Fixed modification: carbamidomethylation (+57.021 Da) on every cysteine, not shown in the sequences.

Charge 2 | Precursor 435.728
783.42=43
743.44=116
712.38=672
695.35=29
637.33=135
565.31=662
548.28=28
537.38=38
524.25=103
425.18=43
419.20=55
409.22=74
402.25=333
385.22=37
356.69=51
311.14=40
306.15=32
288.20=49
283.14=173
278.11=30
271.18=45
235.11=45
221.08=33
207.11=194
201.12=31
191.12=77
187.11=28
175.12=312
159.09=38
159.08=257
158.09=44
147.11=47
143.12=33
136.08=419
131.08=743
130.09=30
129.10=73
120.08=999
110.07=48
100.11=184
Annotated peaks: y1 +R 175.12; y2 +L 288.20; y3 +N 402.25; y4 +Y 565.31; y5 +F 712.38; y5^2 356.69; y6 +A 783.42; b2 +SA 159.08; b3 +F 306.15; y1-NH3 158.09; y2-NH3 271.18; y3-NH3 385.22; y4-NH3 548.28; y5-NH3 695.35; a2 131.08; internal YN 278.11; internal FY-CO 283.14; internal FY 311.14; internal FYN 425.18; F immonium 120.08; Y immonium 136.08
Proposed peptides:
#1 SAFYNLR	0.99
Calculated mass: 869.4396 Da; Backbone bonds with an ion: 6 of 6; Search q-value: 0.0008; Precursor neutral mass: 869.441 Da; Residues whose order the peaks leave open: none

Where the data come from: Proteolysis was carried out with trypsin. Instrument and fragmentation method: Q Exactive HF, HCD.